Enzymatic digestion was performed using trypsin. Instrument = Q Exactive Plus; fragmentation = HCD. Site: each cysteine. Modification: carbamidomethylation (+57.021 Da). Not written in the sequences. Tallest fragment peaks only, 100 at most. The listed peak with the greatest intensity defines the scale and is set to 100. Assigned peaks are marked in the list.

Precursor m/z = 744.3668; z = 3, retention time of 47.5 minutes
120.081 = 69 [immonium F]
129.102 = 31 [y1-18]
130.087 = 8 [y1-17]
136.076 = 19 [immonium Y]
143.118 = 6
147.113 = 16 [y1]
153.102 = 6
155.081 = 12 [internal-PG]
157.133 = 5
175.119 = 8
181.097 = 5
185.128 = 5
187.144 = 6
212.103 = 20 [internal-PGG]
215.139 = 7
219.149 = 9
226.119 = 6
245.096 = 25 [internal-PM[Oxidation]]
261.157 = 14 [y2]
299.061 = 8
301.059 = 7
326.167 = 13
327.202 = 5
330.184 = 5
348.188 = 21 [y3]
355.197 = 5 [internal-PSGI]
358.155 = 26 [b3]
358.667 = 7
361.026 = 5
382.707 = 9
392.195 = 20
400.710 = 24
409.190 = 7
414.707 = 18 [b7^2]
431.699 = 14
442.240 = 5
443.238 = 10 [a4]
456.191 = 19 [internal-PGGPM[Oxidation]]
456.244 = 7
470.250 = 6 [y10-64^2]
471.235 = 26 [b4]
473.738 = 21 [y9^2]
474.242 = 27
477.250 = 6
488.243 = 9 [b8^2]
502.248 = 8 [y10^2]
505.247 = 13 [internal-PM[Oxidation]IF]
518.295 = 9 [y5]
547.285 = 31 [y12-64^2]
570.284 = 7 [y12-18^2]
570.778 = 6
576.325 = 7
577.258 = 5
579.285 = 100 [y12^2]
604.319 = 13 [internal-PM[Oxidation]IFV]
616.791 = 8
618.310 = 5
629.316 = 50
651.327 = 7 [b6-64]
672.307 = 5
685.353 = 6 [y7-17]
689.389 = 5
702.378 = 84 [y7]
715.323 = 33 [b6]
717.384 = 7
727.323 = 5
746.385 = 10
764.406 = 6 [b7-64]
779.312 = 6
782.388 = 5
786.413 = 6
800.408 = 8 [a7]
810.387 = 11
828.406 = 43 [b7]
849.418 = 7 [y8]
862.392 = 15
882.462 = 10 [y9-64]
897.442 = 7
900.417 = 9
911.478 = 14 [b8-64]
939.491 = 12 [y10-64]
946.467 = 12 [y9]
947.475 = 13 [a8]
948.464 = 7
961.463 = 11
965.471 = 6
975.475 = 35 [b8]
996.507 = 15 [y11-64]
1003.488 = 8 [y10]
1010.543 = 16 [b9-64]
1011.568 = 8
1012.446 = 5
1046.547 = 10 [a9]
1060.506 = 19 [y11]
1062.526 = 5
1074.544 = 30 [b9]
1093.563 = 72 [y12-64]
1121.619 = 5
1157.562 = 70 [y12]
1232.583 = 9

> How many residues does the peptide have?
Its length is 21 residues.

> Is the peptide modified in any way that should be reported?
Yes, it bears oxidation on M6 and oxidation on M14.

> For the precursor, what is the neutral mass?
2230.079 Da; that is (m/z − 1.00728) times 3.

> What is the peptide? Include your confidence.
YGHLPM[Oxidation]IFVPGGPM[Oxidation]PSGISNK [very strong, 98%]

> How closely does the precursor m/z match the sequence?
That is an error of -5.8 ppm, since the calculated m/z is 744.3711.